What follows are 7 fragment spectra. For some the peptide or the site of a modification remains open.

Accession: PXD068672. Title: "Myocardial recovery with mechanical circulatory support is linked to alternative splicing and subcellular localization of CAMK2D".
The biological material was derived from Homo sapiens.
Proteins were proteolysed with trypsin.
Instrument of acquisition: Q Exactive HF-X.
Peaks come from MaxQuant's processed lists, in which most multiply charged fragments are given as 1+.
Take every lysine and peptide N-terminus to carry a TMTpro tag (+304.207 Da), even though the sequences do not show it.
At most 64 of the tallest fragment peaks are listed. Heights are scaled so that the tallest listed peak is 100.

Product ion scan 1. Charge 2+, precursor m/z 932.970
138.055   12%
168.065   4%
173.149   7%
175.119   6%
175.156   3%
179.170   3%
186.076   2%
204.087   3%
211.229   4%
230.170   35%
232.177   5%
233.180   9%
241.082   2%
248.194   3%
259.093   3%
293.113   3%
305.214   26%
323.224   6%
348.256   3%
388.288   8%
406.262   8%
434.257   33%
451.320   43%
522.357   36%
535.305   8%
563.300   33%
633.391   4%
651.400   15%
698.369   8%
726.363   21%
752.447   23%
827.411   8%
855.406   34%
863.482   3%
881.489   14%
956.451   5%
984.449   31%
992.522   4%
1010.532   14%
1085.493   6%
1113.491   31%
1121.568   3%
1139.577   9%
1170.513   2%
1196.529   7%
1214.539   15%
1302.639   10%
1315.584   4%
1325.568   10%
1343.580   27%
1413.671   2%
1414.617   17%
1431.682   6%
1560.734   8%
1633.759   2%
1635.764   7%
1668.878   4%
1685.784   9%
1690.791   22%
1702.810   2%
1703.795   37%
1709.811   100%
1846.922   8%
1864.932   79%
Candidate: EQ[+0.9840]YEEETEAK
Posterior probability: 0.99
Modifications: deamidation on Q2
Annotated peaks: y1 451.320 | y2 522.357 | y3 651.400 | y4 752.447 | y5 881.489 | y6 1010.532 | y7 1139.577 | y8 1302.639 | y9 1431.682 | b1 434.257 | b2 563.300 | b3 726.363 | b4 855.406 | b5 984.449 | b6 1113.491 | b7 1214.539 | b8 1343.580 | b9 1414.617 | y3-H2O 633.391 | y5-H2O 863.482 | y6-H2O 992.522 | y7-H2O 1121.568 | y9-H2O 1413.671 | b7-H2O 1196.529 | b8-H2O 1325.568 | a1 406.262 | a2 535.305 | a3 698.369 | a4 827.411 | a5 956.451 | a6 1085.493 | a8 1315.584 | p 1864.932 | int EE-H2O 241.082 | int EE 259.093 | int Q[+0.9840]Y 293.113 | whole tag 305.214

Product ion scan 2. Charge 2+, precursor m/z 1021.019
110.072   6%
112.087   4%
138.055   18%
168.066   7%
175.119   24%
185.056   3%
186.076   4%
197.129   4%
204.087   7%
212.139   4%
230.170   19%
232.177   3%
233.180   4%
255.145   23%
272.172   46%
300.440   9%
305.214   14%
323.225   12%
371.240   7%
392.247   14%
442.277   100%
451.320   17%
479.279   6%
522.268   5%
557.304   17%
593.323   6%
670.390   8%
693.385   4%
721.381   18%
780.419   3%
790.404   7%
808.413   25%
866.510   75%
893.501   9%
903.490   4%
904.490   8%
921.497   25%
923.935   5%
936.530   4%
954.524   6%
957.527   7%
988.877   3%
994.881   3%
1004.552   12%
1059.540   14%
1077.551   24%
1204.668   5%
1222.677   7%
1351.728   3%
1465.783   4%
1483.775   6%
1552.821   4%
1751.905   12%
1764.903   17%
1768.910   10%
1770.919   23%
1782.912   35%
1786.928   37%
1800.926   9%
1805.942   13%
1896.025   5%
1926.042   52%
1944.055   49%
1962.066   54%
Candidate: SSNQSISS[+79.9663]PVLDAVPR
Posterior probability: 0.75
Other candidates: SSNQSIS[+79.9663]SPVLDAVPR (0.25)
From protein: Serine/arginine repetitive matrix protein 2 (SRRM2, Q9UQ35)
Annotated peaks for the first candidate: y1 175.119 | y2 272.172 | y3 371.240 | y4 442.277 | y5 557.304 | y6 670.390 | y8 866.510 | b1 392.247 | b2 479.279 | b3 593.323 | b4 721.381 | b5 808.413 | b6 921.497 | y2-NH3 255.145 | y12-H3PO4 1222.677 | b5-H2O 790.404 | b6-H2O 903.490 | b8-H3PO4 1077.551 | a4 693.385 | a5 780.419 | a6 893.501 | int PV 197.129 | imm(R-NH3) 112.087 | whole tag 305.214

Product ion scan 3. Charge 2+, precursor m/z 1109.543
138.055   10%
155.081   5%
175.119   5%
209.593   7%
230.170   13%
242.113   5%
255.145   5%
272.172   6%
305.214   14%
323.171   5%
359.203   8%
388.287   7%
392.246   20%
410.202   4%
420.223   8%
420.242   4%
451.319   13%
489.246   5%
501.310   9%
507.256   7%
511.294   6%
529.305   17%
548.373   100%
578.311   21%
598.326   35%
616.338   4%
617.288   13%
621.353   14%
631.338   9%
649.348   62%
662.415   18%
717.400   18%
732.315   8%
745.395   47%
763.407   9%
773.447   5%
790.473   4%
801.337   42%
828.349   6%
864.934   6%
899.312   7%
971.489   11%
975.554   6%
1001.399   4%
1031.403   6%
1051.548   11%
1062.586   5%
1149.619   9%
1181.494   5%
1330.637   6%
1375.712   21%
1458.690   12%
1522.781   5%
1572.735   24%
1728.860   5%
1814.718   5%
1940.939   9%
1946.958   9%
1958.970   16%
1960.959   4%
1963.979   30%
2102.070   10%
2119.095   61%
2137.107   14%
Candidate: SHS[+79.9663]FPESSGQQNPK
Posterior probability: 0.99
Modifications: phosphorylation on S3 | From protein: Xin actin-binding repeat-containing protein 2 (XIRP2, A4UGR9)
Annotated peaks: y1 451.319 | y2 548.373 | y3 662.415 | y4 790.473 | y6 975.554 | y7 1062.586 | y8 1149.619 | y10 1375.712 | y11 1522.781 | b1 392.246 | b2 529.305 | y4-NH3 773.447 | y13-H3PO4 1728.860 | y13-H3PO4++ 864.934 | b2-H2O 511.294 | b3-H3PO4 598.326 | b4-H3PO4 745.395 | b6-H3PO4 971.489 | b10-H3PO4 1330.637 | b11-H3PO4 1458.690 | b12-H3PO4 1572.735 | a2 501.310 | whole tag 305.214

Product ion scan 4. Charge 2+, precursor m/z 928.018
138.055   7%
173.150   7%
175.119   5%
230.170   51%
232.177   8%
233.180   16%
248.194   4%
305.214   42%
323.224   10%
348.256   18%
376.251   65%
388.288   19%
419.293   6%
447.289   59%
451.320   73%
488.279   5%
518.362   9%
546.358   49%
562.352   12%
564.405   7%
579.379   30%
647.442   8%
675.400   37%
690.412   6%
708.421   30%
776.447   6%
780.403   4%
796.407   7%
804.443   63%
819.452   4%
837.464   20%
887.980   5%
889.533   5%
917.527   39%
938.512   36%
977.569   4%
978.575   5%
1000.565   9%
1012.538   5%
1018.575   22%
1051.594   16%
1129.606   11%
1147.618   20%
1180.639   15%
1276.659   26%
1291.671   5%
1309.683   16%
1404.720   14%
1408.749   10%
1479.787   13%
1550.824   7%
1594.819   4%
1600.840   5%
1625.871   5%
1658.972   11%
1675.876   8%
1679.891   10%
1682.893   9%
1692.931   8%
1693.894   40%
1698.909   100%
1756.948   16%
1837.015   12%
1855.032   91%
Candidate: AAVEQ[+0.9840]LTEEQK
Posterior probability: 0.99
Modifications: deamidation on Q5 | From protein: Troponin C, slow skeletal and cardiac muscles (TNNC1, P63316)
Annotated peaks: y1 451.320 | y2 579.379 | y3 708.421 | y4 837.464 | y5 938.512 | y6 1051.594 | y7 1180.639 | y8 1309.683 | y9 1408.749 | y10 1479.787 | b1 376.251 | b2 447.289 | b3 546.358 | b4 675.400 | b5 804.443 | b6 917.527 | b7 1018.575 | b8 1147.618 | b9 1276.659 | b10 1404.720 | y2-NH3 562.352 | y3-H2O 690.412 | y4-H2O 819.452 | y8-H2O 1291.671 | b7-H2O 1000.565 | b8-H2O 1129.606 | a1 348.256 | a2 419.293 | a3 518.362 | a5 776.447 | a6 889.533 | p 1855.032 | whole tag 305.214

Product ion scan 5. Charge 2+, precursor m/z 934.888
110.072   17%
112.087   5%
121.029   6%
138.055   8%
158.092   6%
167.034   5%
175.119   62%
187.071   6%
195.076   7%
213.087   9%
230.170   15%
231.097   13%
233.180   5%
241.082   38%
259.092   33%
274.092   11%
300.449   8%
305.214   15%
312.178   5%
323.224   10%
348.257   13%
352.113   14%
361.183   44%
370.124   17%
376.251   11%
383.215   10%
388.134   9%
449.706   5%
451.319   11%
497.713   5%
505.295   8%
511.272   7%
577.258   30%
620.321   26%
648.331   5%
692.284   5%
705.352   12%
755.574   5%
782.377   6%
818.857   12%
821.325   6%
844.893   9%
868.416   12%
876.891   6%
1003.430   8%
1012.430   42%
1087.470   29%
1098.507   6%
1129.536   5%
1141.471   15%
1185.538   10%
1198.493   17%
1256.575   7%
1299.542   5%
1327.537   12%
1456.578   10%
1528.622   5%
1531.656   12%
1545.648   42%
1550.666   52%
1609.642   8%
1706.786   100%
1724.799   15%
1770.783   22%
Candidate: AEDM[+15.9949]LS[+79.9663]EDTDADR selected as M+1
Posterior probability: 0.99
Modifications: oxidation on M4 and phosphorylation on S6 | From protein: Serine/threonine-protein kinase WNK2 (WNK2, Q9Y3S1)
Annotated peaks: y1 175.119 | y3 361.183 | y5 577.258 | y6 692.284 | y7 821.325 | b1 376.251 | b2 505.295 | b3 620.321 | y1-NH3 158.092 | y9-H3PO4 1003.430 | a1 348.257 | imm(R-NH3) 112.087 | whole tag 305.214

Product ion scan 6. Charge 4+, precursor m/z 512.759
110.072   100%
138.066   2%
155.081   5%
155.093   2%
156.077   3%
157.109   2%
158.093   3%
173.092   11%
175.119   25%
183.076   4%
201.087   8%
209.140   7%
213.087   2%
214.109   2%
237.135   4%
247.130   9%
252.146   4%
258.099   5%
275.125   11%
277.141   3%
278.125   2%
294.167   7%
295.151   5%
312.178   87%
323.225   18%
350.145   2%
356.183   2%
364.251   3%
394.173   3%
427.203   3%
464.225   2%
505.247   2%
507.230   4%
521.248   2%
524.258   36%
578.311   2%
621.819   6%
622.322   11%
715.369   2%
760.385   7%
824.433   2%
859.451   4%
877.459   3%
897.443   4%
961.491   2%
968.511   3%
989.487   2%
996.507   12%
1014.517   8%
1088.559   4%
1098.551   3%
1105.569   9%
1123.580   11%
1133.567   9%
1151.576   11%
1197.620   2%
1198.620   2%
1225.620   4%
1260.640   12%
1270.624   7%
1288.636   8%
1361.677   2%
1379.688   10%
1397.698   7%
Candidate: EAVSGEHHHHVPDHR
Posterior probability: 0.99
Modifications: only the fixed ones | From protein: Sarcoplasmic reticulum histidine-rich calcium-binding protein (HRC, P23327)
Annotated peaks: y1 175.119 | y2 312.178 | y3 427.203 | y3++ 214.109 | y4 524.258 | y6 760.385 | y7 897.443 | b6 877.459 | b7 1014.517 | b8 1151.576 | b9 1288.636 | y1-H2O 157.109 | y1-NH3 158.093 | y2-H2O 294.167 | y2-NH3 295.151 | y4-NH3 507.230 | b6-H2O 859.451 | b7-H2O 996.507 | b8-H2O 1133.567 | b9-H2O 1270.624 | a8 1123.580 | a9 1260.640 | int HV-CO 209.140 | int PD 213.087 | int HV 237.135 | int HH-CO 247.130 | int HH 275.125 | int PDH 350.145 | imm(H) 110.072

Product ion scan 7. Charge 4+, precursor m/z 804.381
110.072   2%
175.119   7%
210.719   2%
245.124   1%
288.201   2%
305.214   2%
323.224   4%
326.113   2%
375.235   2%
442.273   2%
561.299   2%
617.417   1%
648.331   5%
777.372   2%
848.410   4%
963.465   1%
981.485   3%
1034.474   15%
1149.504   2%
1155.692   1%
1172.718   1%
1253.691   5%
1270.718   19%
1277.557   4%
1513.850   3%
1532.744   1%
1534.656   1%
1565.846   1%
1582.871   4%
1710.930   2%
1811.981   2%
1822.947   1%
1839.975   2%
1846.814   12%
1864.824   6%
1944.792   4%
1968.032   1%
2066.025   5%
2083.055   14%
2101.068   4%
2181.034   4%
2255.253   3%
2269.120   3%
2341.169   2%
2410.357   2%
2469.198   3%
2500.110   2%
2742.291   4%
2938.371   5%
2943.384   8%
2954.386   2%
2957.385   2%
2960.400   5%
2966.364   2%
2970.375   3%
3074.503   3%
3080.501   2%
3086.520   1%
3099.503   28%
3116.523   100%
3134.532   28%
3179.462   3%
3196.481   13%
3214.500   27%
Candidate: RRPGAALEDSRS[+79.9663]QEGAN[+0.9840]GEAESGELSR
Posterior probability: 0.90
Modifications: phosphorylation on S12 and deamidation on N17 | From protein: Rab GTPase-binding effector protein 2 (RABEP2, Q9H5N1)
Annotated peaks: y1 175.119 | y3 375.235 | y5 561.299 | y6 648.331 | y7 777.372 | y8 848.410 | y10 1034.474 | y11 1149.504 | y13 1277.557 | y15 1534.656 | y18 1944.792 | b2 617.417 | b8 1155.692 | b9 1270.718 | b11 1513.850 | b16 2066.025 | b17 2181.034 | y2-NH3 245.124 | y18-H3PO4 1846.814 | y25-H3PO4 2500.110 | b9-NH3 1253.691 | b12-H3PO4 1582.871 | b13-H3PO4 1710.930 | b14-H3PO4 1839.975 | b16-H3PO4 1968.032 | b17-H3PO4 2083.055 | b19-H3PO4 2269.120 | b21-H3PO4 2469.198 | b24-H3PO4 2742.291 | p 3214.500 | whole tag 305.214